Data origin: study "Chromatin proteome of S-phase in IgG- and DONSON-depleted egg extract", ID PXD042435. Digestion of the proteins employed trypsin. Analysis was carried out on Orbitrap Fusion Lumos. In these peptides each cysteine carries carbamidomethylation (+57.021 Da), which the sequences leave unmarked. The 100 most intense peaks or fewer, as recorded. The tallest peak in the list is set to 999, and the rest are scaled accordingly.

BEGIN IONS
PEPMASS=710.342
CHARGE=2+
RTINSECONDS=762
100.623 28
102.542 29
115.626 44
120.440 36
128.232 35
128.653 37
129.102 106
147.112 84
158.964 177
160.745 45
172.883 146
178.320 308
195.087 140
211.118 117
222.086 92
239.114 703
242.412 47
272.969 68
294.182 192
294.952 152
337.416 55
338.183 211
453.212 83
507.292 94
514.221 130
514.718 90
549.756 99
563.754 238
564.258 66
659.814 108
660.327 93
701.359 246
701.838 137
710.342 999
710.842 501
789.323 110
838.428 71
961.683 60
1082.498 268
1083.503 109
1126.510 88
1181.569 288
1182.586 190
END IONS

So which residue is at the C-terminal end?
It is lysine (K).

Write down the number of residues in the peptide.
A total of 12 residues.

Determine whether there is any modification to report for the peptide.
No modification to report.

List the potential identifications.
{"THVDEHGHNVFK": "secure"}

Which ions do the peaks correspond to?
y1-H2O at 129.102, y1 at 147.112, int(HG) at 195.087, a2 at 211.118, b2 at 239.114, y2 at 294.182, b3 at 338.183, b4 at 453.212, y4 at 507.292, b9 2+ at 514.221, b9 2+ M+1 at 514.718, b10 2+ at 563.754, b10 2+ M+1 at 564.258, y11 2+ at 659.814, precursor-NH3 2+ at 701.838, precursor 2+ at 710.342, precursor 2+ M+1 at 710.842, y7 at 838.428, y9 at 1082.498, y9 M+1 at 1083.503, b10 at 1126.510, y10 at 1181.569

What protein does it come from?
DNA replication licensing factor mcm2 (mcm2, P55861), residues 190 to 201 (shared; other genes: 1).

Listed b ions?
b2, b3, b4, b9 and b10.

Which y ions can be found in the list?
y1, y2, y4, y7, y9, y10 and y11.

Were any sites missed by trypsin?
No, none.